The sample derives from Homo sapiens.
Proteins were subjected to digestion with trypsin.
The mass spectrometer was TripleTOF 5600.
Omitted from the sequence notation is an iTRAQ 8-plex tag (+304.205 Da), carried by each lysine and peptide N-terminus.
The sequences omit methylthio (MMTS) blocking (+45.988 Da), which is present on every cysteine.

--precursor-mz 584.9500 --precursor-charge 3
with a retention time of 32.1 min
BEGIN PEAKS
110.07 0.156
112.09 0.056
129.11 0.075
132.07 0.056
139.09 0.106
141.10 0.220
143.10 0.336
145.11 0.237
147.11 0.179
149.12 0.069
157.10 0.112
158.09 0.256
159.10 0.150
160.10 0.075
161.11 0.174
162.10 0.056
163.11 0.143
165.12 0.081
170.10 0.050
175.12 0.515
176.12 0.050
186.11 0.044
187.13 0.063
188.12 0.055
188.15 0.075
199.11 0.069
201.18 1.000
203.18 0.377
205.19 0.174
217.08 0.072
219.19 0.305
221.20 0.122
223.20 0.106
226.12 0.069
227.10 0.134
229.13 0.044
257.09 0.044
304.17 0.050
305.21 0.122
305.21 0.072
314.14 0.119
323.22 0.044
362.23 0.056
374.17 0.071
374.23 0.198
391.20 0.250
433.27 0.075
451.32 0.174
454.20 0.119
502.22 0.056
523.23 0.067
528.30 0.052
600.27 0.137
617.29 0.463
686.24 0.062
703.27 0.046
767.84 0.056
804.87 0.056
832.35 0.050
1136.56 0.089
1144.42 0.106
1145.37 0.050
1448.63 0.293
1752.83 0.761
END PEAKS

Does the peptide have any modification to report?
No, there is none to report.

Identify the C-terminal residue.
Arginine [R].

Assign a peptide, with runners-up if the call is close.
CCTKPESER
Certainty: almost certain, 99%

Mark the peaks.
112.09 (imm. R-NH3) | 158.09 (y1-NH3) | 175.12 (y1) | 304.17 (y2) | 305.21 (cleaved tag) | 314.14 (internal PES) | 374.17 (y3-NH3) | 391.20 (y3) | 454.20 (b1) | 502.22 (y4-H2O) | 600.27 (y5-NH3) | 617.29 (y5) | 686.24 (b3-H2O) | 1136.56 (b4)